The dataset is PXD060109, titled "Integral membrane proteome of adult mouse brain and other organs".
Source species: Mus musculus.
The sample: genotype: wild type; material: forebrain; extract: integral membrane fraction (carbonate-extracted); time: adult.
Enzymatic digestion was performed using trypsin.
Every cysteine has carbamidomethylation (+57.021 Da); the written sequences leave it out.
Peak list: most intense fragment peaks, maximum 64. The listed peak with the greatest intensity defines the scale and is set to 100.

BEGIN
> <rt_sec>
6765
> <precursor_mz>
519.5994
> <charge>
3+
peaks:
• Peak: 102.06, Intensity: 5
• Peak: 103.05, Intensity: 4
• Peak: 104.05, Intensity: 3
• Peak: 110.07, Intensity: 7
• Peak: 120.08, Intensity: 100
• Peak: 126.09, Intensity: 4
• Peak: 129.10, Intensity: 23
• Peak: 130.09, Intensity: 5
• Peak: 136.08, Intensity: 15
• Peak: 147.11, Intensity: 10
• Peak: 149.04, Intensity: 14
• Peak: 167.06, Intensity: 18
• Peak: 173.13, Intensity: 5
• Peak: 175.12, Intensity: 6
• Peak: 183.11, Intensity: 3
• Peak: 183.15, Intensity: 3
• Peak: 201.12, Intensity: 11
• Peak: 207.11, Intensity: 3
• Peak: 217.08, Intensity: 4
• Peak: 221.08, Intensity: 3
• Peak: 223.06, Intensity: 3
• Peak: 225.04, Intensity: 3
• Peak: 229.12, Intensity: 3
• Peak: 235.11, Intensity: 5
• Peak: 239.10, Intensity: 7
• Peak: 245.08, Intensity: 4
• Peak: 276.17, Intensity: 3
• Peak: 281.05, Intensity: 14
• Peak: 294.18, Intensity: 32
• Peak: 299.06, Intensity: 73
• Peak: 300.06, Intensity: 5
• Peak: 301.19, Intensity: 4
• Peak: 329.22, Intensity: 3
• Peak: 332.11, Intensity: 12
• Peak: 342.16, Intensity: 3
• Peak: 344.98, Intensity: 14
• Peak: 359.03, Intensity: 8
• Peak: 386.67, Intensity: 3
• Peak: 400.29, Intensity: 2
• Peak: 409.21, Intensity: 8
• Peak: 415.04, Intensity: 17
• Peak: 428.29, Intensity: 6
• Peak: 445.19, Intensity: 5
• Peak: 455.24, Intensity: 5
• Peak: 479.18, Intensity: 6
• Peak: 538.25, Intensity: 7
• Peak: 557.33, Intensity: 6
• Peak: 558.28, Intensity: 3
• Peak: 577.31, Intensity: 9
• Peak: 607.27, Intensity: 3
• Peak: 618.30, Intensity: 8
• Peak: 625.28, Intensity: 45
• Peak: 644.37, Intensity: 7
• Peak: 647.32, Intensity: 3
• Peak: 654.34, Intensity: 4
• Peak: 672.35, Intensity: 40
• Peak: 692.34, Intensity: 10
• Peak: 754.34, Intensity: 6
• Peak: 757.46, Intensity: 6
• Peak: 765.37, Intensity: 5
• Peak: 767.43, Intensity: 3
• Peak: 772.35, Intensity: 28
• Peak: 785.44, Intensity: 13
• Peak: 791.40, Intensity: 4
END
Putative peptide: KVTVEDLFSEDFK (prob. 0.99)
Elemental formula: C71H109N15O24 | Calculated mass: 1555.7770 Da | Intensity explained: 59% | Bonds covered: 10 of 12 | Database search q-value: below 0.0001 | Organism: Mus musculus | Stretches of unproven order: K1-T3
Annotated peaks: immonium F (120.08), y5 (625.28), b6 (672.35), y2 (294.18), y6 (772.35), y1-H2O (129.10), b7 (785.44), internal SED (332.11), internal VT (201.12), y1 (147.11), y3 (409.21), y4 (538.25), b4 (428.29), b5 (557.33), internal FSED (479.18), y6-H2O (754.34), internal FS (235.11), y1-NH3 (130.09), immonium E (102.06), internal TVED (445.19), internal VT-CO (173.13), b6-H2O (654.34), internal SE (217.08), internal ED (245.08), b3 (329.22), b7-H2O (767.43), y2-H2O (276.17), internal FS-CO (207.11), y6(2+) (386.67), y5-H2O (607.27), internal VT-H2O (183.11), internal VE (229.12), a4 (400.29)